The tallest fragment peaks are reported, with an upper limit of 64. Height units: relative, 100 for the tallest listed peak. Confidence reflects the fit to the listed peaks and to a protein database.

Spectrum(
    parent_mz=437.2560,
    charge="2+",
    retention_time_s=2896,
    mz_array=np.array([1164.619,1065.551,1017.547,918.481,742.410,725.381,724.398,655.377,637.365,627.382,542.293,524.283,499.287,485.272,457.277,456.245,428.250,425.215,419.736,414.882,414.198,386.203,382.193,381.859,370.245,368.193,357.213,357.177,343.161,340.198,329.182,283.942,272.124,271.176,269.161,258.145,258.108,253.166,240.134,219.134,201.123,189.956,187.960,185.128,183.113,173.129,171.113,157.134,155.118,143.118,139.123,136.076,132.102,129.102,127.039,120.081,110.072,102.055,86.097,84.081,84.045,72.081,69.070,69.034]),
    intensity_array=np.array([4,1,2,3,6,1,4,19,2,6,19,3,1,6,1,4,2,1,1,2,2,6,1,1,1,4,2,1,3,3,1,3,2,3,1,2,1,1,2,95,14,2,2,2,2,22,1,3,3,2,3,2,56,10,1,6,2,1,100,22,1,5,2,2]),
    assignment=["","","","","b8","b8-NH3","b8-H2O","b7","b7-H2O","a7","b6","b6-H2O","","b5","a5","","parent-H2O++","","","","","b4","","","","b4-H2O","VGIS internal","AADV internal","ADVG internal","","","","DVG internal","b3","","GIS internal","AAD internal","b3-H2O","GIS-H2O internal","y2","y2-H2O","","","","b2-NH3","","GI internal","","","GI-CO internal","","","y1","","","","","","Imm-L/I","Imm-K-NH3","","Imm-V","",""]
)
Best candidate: KAADVGISL 99%
Modified residues: none | Protein match: Polyamine-transporting ATPase 13A2 (ATP13A2, Q9NQ11) | Protein positions: 887-895 | Observed mass: 872.497 Da | Residues the ladder does not order: K1-A3

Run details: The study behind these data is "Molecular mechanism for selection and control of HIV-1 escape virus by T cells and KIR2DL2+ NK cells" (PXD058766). Species listed for the study: Homo sapiens and Human immunodeficiency virus 1. Sample conditions: strain: CD4.221-C*12:02; material: B lymphoblastoid cells; treatment: HIV-1 NL4-3 PolV472A infection; genotype: virus Pol V472A mutant; time: 3 days post infection; extract: HLA class I peptides (W6/32 immunoprecipitation); fraction: even fraction pool. Proteolytic digestion was not part of the sample preparation. What were the spectra measured on? Q Exactive HF.